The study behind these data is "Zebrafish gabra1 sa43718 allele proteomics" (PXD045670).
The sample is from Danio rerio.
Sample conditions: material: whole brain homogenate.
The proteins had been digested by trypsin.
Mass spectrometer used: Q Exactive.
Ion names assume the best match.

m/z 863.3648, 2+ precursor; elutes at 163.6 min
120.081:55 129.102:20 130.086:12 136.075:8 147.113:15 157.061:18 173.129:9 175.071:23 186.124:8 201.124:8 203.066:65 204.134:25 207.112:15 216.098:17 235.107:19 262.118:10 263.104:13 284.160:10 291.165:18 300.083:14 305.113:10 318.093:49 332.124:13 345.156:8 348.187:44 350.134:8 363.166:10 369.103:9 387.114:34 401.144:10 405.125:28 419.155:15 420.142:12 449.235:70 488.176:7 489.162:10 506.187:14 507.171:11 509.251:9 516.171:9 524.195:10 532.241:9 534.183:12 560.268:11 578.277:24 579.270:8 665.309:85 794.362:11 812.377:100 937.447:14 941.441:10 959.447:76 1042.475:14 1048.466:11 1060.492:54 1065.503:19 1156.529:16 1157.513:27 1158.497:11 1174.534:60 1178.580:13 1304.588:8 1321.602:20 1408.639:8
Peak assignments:
| m/z | ion |
|---|---|
| 147.113 | y1 |
| 204.134 | y2 |
| 291.165 | y3 |
| 348.187 | y4 |
| 449.235 | y5 |
| 578.277 | y6 |
| 665.309 | y7 |
| 812.377 | y8 |
| 959.447 | y9 |
| 1060.492 | y10 |
| 1174.534 | y11 |
| 1321.602 | y12 |
| 1408.639 | y13 |
| 203.066 | b2 |
| 318.093 | b3 |
| 405.125 | b4 |
| 129.102 | y1-H2O |
| 130.086 | y1-NH3 |
| 186.124 | y2-H2O |
| 560.268 | y6-H2O |
| 794.362 | y8-H2O |
| 941.441 | y9-H2O |
| 1042.475 | y10-H2O |
| 1156.529 | y11-H2O |
| 1157.513 | y11-NH3 |
| 1304.588 | y12-NH3 |
| 300.083 | b3-H2O |
| 387.114 | b4-H2O |
| 534.183 | b5-H2O |
| 175.071 | a2 |
| 207.112 | int(SF-CO) |
| 216.098 | int(NT) |
| 235.107 | int(SF) |
| 262.118 | int(FN) |
| 332.124 | int(DSF-H2O) |
| 345.156 | int(FNT-H2O) |
| 350.134 | int(DSF) |
| 363.166 | int(FNT) |
| 120.081 | imm(F) |
Peptide matches:
* SDDSFNTFFSETGSGK (99%)
Modifications: none | Formula: C74H104N18O30 | Calculated monoisotopic mass: 1724.7166 Da | Precursor mass error: -0.9 ppm | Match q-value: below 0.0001 | Organism: Danio rerio | Observed mass: 1724.715 Da